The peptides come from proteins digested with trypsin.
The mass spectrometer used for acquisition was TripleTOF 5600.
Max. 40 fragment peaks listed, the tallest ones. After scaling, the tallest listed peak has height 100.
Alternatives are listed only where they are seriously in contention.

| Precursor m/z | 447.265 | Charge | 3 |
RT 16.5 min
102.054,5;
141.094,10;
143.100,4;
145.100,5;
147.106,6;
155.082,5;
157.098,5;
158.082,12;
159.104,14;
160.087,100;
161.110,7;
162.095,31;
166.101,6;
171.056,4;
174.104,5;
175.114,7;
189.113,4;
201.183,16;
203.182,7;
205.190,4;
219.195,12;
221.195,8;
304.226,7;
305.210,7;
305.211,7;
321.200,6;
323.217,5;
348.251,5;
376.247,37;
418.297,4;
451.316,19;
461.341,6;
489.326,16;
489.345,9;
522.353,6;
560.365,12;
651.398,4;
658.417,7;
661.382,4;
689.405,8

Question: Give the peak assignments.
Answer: 451.316 [y1], 522.353 [y2], 651.398 [y3], 376.247 [b1], 489.326 [b2], 560.365 [b3], 689.405 [b4], 348.251 [a1], 461.341 [a2], 102.054 [imm E], 305.210 [cleaved tag]

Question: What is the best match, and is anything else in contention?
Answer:
1) [+304.2054]-ALAEEAK[+304.2054], good, 90%

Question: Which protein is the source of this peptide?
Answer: Plectin (Plec, Q9QXS1), residues 1953 to 1959.

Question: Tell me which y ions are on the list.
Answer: y1, y2 and y3.

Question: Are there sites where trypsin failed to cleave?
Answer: No.